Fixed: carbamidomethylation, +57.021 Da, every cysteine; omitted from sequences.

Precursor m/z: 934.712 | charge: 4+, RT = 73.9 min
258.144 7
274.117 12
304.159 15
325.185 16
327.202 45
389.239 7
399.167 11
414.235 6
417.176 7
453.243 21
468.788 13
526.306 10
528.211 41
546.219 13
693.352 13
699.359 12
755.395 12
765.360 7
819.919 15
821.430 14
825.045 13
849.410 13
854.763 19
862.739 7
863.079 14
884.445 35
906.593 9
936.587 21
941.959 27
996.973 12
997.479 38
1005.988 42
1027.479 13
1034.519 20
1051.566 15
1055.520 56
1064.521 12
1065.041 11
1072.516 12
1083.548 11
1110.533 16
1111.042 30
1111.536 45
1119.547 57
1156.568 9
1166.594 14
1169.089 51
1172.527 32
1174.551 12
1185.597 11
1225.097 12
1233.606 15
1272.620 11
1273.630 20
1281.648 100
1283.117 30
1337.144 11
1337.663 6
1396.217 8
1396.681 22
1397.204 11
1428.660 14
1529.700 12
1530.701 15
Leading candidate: NLVSWESQTQPQVQVQDEEITEDDLRLIHER isolated at M+1 (prob. 0.80); else NLVSWESQTQ[+0.9840]PQVQVQDEEITEDDLRLIHER (prob. 0.05)
Deamidation and a 13C precursor both add about 1 Da.
Protein: Syntaxin-7 (STX7, O15400); Position in protein: 141-171; Measured neutral mass: 3734.819 Da (M+1 peak)
Identified fragments, assuming the first:
| m/z | ion |
|---|---|
| 274.117 | int. SW |
| 304.159 | y2+ |
| 325.185 | int. PQV |
| 327.202 | b3+ |
| 414.235 | b4+ |
| 453.243 | int. QPQV |
| 468.788 | y7++ |
| 526.306 | y8++ |
| 755.395 | y12++ |
| 819.919 | y13++ |
| 854.763 | y21+++ |
| 884.445 | y14++ |
| 936.587 | y7+ |
| 941.959 | y15++ |
| 996.973 | y16-H2O++ |
| 997.479 | y16-NH3++ |
| 1005.988 | y16++ |
| 1027.479 | b9-H2O+ |
| 1055.520 | y17++ |
| 1110.533 | y18-H2O++ |
| 1111.042 | y18-NH3++ |
| 1111.536 | y18-NH3++ iso1 |
| 1119.547 | y18++ |
| 1169.089 | y19++ |
| 1272.620 | y21-H2O++ |
| 1281.648 | y21++ |
| 1337.144 | y22-NH3++ |
| 1396.217 | y23++ |

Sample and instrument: Sample: Homo sapiens. Protein cleavage by trypsin. Ion dissociation was performed by HCD.